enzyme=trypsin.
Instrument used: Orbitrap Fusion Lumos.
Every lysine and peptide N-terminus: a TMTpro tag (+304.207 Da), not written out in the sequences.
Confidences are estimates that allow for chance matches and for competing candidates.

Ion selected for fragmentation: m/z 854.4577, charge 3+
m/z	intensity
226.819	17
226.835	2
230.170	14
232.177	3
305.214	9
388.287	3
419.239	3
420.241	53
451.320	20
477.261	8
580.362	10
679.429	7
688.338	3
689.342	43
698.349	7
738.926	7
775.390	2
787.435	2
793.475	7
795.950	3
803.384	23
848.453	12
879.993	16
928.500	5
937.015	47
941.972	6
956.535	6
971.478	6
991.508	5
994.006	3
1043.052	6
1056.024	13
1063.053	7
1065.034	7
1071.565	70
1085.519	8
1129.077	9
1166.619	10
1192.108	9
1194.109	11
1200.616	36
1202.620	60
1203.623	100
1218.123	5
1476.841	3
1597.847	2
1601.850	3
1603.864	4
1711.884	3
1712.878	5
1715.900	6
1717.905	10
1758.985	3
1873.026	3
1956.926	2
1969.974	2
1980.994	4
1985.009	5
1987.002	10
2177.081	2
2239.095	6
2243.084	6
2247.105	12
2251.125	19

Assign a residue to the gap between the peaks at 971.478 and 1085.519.
It works out to 114.041, which fits asparagine (N) (residue mass 114.043).

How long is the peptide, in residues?
Number of residues: 18.

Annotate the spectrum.
y1 at 451.320, y2 at 580.362, y3 at 679.429, y4 at 793.475, y5 at 956.535, y10 at 1476.841, y10++ at 738.926, y11++ at 795.950, y13 at 1758.985, y13++ at 879.993, y14 at 1873.026, y14++ at 937.015, y16++ at 1043.052, y17++ at 1071.565, b1 at 420.241, b2 at 477.261, b4 at 689.342, b5 at 803.384, b7 at 971.478, b8 at 1085.519, b11++ at 698.349, b15++ at 941.972, b16++ at 991.508, b17++ at 1056.024, y11-NH3++ at 787.435, y14-NH3++ at 928.500, y17-NH3++ at 1063.053, a5 at 775.390, precursor-H2O+++ at 848.453, intact tag at 305.214

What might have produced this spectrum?
DGPDNPANGPRPLYNVEK
Probability: 0.99

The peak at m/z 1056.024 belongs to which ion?
The peak at m/z 1056.024 is the ion b17++, which here means the first 17 residues (DGPDNPANGPRPLYNVE), charge 2+.